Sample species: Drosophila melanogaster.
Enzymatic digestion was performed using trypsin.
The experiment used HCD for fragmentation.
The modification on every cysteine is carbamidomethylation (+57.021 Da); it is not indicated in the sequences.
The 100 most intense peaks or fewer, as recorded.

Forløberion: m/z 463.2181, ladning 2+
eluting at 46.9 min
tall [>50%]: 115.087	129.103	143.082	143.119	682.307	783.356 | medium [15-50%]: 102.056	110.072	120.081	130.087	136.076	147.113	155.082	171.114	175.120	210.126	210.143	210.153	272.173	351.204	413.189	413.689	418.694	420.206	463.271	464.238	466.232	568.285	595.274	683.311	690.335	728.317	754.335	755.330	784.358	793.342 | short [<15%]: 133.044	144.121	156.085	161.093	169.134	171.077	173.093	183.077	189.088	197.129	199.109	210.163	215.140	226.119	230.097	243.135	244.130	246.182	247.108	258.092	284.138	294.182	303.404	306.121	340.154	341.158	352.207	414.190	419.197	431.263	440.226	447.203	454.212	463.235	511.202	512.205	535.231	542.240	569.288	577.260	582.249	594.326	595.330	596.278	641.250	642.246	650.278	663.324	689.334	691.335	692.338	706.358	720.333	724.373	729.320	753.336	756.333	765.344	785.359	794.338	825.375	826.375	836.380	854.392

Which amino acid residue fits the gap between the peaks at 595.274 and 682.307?
The spacing of 87.033 matches serine (S), whose residue mass is 87.032.

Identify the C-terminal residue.
The residue is lysine (K).

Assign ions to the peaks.
y(1) +K	147.113
y(2) +F	294.182
y(3) +G	351.204
y(4) +D	466.232
y(5) +E	595.274
y(6) +S	682.307
y(7) +T	783.356
y(8) +A	854.392
b(2) +AA	143.082
b(3) +T	244.130
y(1)-H2O	129.103
y(1)-NH3	130.087
y(5)-H2O	577.260
y(7)-H2O	765.344
y(8)-H2O	836.380
y(8)-H2O++	418.694
b(3)-H2O	226.119
a(2)	115.087
precursor-H2O++	454.212
E immonium	102.056
F immonium	120.081
y(3) isotope	352.207
y(8)-H2O++ isotope	419.197
y(5) isotope	596.278
y(6) isotope	683.311
y(7) isotope	784.358
y(7) 2nd isotope	785.359

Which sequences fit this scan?
AATSEDGFK [near certain, 99%]

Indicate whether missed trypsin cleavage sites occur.
Missed sites: 0.